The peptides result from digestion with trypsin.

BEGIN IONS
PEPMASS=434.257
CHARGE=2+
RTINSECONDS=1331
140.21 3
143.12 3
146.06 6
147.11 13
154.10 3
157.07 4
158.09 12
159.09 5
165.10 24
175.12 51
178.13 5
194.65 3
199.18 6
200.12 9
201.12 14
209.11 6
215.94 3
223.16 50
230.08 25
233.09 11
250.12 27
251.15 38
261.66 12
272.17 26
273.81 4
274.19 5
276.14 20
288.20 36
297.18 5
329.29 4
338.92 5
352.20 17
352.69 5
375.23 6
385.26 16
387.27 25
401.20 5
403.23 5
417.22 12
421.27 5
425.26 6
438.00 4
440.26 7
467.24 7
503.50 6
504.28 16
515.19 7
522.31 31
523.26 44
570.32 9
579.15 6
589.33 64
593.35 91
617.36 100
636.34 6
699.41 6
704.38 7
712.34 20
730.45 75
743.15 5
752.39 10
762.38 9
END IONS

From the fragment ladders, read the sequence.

The uncharged mass of the precursor at m/z 434.257 (2+) is 866.499 Da.

y ladder from the C-terminus, baseline water + proton = 19.018:
y1 175.12: +156.10 = R
y2 288.20: +113.08 = L/I
y3 375.23: +87.03 = S
y4 504.28: +129.05 = E
y5 617.36: +113.08 = L/I
y6 730.45: +113.09 = L/I
From the last y ion to the whole peptide (MH+): 137.06 = H

Calculated mass 866.497 Da; matched peptide HLIESLR. Telling L from I takes more than these masses.

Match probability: 95%
Explained peaks: 617.36 = y5, 730.45 = y6, 175.12 = y1, 223.16 = a2, 251.15 = b2, 288.20 = y2, 504.28 = y4, 158.09 = y1-NH3, 375.23 = y3